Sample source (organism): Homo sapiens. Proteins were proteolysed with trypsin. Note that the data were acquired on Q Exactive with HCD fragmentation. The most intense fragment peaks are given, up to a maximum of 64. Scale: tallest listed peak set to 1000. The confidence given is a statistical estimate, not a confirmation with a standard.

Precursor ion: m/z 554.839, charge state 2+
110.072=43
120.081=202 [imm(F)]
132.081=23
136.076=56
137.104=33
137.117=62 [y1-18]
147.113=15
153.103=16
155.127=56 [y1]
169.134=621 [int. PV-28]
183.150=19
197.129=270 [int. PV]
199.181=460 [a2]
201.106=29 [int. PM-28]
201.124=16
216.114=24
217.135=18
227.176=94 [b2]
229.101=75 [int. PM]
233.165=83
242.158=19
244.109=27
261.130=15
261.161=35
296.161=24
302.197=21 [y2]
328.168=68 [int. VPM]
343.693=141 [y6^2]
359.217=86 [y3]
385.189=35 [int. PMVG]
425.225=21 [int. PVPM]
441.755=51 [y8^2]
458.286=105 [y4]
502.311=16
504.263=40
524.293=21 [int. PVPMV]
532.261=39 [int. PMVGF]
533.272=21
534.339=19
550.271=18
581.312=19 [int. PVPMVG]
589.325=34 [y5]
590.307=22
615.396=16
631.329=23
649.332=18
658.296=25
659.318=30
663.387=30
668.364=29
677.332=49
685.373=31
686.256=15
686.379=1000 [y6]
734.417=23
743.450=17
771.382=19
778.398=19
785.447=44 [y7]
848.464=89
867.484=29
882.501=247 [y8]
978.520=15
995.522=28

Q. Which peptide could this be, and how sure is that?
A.
1. LIPVPMVGFK[Label:13C(6)15N(2)] [confident]

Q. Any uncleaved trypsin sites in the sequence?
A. There are none.